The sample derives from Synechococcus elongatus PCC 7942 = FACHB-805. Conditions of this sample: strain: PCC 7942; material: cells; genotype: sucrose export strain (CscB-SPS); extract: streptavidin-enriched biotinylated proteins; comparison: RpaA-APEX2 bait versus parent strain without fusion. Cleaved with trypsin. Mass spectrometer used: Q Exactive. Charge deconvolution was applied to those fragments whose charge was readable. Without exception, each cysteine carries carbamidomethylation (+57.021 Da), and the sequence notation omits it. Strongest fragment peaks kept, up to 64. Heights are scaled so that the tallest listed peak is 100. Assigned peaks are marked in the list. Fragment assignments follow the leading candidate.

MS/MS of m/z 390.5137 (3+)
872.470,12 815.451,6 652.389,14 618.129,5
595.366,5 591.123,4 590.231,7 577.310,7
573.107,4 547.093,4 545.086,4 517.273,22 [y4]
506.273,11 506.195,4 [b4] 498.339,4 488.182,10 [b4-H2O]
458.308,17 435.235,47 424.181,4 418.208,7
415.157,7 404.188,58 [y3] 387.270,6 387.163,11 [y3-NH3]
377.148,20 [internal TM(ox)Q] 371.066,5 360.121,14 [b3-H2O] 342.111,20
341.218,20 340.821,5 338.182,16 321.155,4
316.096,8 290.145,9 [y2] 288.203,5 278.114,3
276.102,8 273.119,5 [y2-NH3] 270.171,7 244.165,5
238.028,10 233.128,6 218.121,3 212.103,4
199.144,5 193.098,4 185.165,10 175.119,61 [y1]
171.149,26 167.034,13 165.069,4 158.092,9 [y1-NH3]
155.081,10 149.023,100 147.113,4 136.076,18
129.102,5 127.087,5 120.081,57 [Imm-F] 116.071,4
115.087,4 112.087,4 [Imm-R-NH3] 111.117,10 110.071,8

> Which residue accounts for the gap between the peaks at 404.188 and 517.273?
Difference 113.085, in line with leucine or isoleucine (L/I) (residue mass 113.084).

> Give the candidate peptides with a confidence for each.
ETM(ox)QFLNDR, probability 99%

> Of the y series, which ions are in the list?
y1, y2, y3 and y4.

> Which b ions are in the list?
b4.

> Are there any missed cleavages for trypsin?
None were missed.

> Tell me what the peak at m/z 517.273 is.
mz=517.273; ion=y4; description=the last 4 residues (LNDR), charge 1+